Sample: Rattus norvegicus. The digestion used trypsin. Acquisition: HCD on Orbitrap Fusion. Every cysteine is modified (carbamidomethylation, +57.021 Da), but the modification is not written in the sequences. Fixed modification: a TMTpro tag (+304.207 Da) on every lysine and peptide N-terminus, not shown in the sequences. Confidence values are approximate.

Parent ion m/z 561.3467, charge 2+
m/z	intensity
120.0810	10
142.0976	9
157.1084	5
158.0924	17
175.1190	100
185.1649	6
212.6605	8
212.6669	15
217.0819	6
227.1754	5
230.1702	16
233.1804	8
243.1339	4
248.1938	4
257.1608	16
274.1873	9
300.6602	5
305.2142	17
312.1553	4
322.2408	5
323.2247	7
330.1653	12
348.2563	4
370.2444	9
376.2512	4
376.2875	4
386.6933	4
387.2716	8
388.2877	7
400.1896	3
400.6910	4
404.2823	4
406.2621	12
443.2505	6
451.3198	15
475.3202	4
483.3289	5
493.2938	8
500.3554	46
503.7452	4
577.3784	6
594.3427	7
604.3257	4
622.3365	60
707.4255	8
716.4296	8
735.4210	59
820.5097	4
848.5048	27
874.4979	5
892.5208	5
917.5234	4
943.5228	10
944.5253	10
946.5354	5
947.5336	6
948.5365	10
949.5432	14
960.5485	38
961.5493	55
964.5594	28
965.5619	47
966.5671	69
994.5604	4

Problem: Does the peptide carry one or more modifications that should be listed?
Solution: No, nothing to report.

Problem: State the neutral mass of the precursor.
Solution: Mass (neutral) 1120.679 Da, computed as (m/z − 1.00728) × 2.

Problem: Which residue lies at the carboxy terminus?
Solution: The residue is arginine (R).

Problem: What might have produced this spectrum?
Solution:
  TSELLVR (prob. 99%)

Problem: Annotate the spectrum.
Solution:
ion	m/z
y1-H2O	157.1084
y1-NH3	158.0924
y1	175.1190
SE internal	217.0819
LL internal	227.1754
EL internal	243.1339
y2-NH3	257.1608
y2	274.1873
whole tag	305.2142
SEL-H2O internal	312.1553
SEL internal	330.1653
y3-NH3	370.2444
y3	387.2716
b1	406.2621
SELL internal	443.2505
y4-NH3	483.3289
b2	493.2938
y4	500.3554
a3	594.3427
b3-H2O	604.3257
b3	622.3365
a4	707.4255
y6	716.4296
b4	735.4210
a5	820.5097
b5	848.5048

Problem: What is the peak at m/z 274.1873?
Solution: That's y2 at m/z 274.1873, in other words the last 2 residues (VR), charge 1+.